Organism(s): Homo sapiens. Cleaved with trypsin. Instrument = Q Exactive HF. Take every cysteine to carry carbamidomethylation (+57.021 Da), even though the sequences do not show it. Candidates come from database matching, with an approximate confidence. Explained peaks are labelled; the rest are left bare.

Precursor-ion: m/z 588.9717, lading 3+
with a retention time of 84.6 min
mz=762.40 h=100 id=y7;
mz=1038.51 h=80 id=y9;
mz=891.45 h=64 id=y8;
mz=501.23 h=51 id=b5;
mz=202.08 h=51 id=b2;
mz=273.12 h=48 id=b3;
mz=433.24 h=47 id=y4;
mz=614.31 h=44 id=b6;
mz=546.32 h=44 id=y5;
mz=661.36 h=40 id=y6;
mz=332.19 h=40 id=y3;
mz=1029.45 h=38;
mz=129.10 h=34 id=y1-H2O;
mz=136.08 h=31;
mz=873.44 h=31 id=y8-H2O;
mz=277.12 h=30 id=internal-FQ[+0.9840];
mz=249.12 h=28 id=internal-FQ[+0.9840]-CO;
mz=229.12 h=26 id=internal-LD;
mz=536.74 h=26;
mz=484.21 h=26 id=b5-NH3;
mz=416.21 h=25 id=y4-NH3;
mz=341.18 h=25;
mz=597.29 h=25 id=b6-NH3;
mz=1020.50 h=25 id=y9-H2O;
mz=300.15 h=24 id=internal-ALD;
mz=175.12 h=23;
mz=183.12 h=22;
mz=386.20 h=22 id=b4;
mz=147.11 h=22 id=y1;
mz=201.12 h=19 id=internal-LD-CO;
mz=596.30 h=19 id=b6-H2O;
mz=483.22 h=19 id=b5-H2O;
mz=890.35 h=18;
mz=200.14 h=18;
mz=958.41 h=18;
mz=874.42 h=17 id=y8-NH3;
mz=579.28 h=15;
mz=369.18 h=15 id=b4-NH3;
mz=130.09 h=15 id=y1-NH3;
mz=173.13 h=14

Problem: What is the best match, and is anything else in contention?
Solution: SNALDIIFQ[+0.9840]TDLTGQK
Estimated confidence: near certain, 99%